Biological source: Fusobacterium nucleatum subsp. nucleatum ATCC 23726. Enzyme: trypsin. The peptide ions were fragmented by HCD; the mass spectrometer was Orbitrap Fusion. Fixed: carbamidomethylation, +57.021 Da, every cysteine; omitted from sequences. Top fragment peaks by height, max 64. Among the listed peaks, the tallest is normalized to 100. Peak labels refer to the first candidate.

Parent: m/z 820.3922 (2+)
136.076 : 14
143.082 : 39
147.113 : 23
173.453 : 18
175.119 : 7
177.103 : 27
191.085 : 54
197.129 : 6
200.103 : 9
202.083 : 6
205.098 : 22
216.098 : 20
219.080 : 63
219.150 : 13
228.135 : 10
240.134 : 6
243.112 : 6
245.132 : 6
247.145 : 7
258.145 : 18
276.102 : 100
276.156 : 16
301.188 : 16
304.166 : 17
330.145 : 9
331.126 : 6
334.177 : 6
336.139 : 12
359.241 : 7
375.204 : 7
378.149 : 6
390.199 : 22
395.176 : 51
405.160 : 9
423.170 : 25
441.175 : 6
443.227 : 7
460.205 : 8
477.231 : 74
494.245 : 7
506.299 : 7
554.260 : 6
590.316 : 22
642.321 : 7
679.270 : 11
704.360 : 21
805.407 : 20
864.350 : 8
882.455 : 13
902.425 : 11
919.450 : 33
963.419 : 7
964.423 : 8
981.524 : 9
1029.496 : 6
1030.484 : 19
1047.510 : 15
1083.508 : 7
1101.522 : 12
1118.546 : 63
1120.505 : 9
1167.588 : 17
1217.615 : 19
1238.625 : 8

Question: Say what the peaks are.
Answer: 147.113 [y1 +K]; 276.156 [y2 +E]; 390.199 [y3 +N]; 477.231 [y4 +S]; 590.316 [y5 +I]; 704.360 [y6 +N]; 805.407 [y7 +T]; 919.450 [y8 +N]; 1047.510 [y9 +Q]; 1118.546 [y10 +A]; 1217.615 [y11 +V]; 219.080 [b2 +SM]; 276.102 [b3 +G]; 423.170 [b4 +F]; 258.145 [y2-H2O]; 460.205 [y4-NH3]; 902.425 [y8-NH3]; 1029.496 [y9-H2O]; 1030.484 [y9-NH3]; 1101.522 [y10-NH3]; 405.160 [b4-H2O]; 191.085 [a2]; 395.176 [a4]; 177.103 [internal-GF-CO]; 200.103 [internal-AQ]; 202.083 [internal-SN]; 205.098 [internal-GF]; 216.098 [internal-NT]; 219.150 [internal-FV-CO]; 228.135 [internal-NI]; 243.112 [internal-QN]; 247.145 [internal-FV]; 304.166 [internal-GFV]; 330.145 [internal-NTN]; 331.126 [internal-SNE]; 336.139 [internal-MGF]; 375.204 [internal-GFVA]; 443.227 [internal-NTNI]

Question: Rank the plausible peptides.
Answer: SMGFVAQNTNISNEK
Confidence: secure, 99%

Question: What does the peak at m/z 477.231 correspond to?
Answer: Peak m/z 477.231 -> y4: the last 4 residues (SNEK), charge 1+.

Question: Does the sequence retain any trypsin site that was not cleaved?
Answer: No missed sites.